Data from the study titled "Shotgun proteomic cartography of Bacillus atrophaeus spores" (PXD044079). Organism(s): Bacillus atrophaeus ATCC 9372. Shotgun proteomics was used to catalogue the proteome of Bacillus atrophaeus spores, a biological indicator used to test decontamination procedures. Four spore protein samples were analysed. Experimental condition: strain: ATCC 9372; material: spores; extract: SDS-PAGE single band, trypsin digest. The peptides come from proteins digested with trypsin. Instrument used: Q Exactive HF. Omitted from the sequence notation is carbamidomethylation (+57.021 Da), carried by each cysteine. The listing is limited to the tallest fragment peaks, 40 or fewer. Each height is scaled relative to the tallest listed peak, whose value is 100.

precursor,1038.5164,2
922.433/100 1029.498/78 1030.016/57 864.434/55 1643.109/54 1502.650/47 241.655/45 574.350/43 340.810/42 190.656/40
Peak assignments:
574.350,y5
1502.650,b13
1029.498,precursor-H2O²⁺
1030.016,precursor-NH3²⁺
Top candidate: FSDDHEKSDDVKVNILSK
Probability: 60%